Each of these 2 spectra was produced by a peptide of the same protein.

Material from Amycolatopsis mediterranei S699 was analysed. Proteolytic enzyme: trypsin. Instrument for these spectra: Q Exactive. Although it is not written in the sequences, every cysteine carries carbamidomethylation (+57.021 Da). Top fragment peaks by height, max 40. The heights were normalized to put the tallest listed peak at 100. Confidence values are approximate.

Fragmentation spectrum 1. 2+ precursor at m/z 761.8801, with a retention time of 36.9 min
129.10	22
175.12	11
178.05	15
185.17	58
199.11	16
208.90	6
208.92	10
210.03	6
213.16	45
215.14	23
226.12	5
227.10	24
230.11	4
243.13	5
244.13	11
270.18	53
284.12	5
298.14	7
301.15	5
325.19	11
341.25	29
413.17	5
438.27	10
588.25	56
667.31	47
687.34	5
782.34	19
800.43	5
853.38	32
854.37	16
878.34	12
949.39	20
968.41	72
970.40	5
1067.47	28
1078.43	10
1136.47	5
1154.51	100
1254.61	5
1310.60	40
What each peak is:
- 175.12: y1 +R
- 667.31: y6
- 782.34: y7 +D
- 853.38: y8 +A
- 968.41: y9 +D
- 1067.47: y10 +V
- 1154.51: y11 +S
- 1310.60: y13 +GV
- 213.16: b2 +LV
- 270.18: b3 +G
- 438.27: b5-18
- 185.17: a2
- 226.12: int GVS-18
- 244.13: int GVS
Hits:
1. LVGVSVDADGNSAYR (99%)

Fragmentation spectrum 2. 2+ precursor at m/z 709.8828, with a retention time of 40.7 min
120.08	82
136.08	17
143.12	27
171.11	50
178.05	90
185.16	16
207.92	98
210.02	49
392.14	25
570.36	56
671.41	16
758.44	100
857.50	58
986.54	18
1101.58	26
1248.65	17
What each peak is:
- 570.36: y6
- 671.41: y7 +T
- 758.44: y8 +S
- 857.50: y9 +V
- 986.54: y10 +E
- 1101.58: y11 +D
- 1248.65: y12 +F
- 171.11: b2 +VA
- 143.12: a2
- 392.14: int FDE
- 120.08: Imm-F
Hits:
1. VAFDEVSTPAIAAK (99%)

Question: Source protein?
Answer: Glycine dehydrogenase (decarboxylating) (gcvP, A0A9R0NTK0).

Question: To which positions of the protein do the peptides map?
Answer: LVGVSVDADGNSAYR (274-288), VAFDEVSTPAIAAK (396-409).

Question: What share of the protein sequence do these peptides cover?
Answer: The peptides cover 29 of the 929 residues, i.e. 3%.